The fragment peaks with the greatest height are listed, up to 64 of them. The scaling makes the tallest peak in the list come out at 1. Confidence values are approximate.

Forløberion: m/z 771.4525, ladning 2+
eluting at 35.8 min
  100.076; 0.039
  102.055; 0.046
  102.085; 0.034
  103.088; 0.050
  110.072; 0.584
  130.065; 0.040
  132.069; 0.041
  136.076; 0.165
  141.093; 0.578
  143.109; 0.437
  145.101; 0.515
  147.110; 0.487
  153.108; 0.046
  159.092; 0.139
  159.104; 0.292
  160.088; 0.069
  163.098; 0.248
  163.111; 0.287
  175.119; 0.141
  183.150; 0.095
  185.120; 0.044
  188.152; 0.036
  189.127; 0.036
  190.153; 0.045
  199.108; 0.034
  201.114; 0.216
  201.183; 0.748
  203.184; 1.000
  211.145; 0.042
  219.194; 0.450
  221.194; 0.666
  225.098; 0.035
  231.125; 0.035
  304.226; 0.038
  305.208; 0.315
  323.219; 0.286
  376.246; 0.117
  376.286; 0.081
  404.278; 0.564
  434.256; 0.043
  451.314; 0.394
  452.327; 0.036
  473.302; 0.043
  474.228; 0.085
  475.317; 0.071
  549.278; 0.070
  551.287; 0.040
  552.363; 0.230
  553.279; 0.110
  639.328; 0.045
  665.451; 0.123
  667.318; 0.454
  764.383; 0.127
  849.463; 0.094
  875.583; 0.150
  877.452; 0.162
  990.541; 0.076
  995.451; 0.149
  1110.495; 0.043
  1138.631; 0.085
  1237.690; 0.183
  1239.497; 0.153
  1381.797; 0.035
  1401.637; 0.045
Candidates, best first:
1. [+304.2054]-VC[+45.9877]NPIITK[+304.2054], 0.90
Peak labels: 376.286 a1, 404.278 b1, 451.314 y1, 552.363 y2, 553.279 b2, 639.328 a3, 665.451 y3, 667.318 b3, 764.383 b4, 849.463 a5, 875.583 y5, 877.452 b5, 990.541 b6, 1138.631 y7

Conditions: Experimental condition: organism: Mus musculus; strain: C57BL/6; material: circulating small extracellular vesicles from blood; extract: ultracentrifugation-purified small extracellular vesicles, tryptic peptides; diet: control diet and high fat diet samples mixed (iTRAQ). The digestion used trypsin. Which instrument? Q Exactive.